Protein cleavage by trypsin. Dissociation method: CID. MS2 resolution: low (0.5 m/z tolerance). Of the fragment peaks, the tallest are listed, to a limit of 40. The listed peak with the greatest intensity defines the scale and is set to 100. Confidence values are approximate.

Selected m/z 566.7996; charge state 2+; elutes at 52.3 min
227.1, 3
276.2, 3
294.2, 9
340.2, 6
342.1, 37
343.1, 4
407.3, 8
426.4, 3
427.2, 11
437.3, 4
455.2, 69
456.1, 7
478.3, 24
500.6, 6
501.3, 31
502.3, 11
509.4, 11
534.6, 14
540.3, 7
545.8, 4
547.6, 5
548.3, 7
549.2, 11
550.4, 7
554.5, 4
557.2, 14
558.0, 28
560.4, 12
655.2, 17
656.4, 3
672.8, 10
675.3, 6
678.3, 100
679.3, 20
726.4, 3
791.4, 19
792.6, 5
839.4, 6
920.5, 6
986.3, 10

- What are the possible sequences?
  DPEIISAIM[+15.9949]K [99%]

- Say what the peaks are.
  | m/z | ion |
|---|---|
| 294.2 | y2 |
| 407.3 | y3 |
| 478.3 | y4 |
| 678.3 | y6 |
| 791.4 | y7 |
| 920.5 | y8 |
| 509.4 | y9++ |
| 342.1 | b3 |
| 455.2 | b4 |
| 655.2 | b6 |
| 726.4 | b7 |
| 839.4 | b8 |
| 986.3 | b9 |
| 276.2 | y2-H2O |
| 548.3 | y5-NH3 |
| 437.3 | b4-H2O |
| 427.2 | a4 |
| 540.3 | a5 |
| 558.0 | p-H2O++ |
| 456.1 | b4 13C |
| 656.4 | b6 13C |
| 679.3 | y6 13C |
| 792.6 | y7 13C |

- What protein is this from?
  Endoglucanase (SAMN02745229_01123, A0A1M5WR76, Butyrivibrio fibrisolvens), residues 387 to 396.

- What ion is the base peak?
  The ion y6 accounts for m/z 678.3: the last 6 residues (ISAIMK), charge 1+.

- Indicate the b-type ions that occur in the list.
  b3, b4, b6, b7, b8 and b9.

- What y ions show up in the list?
  y2, y3, y4, y6, y7, y8 and y9.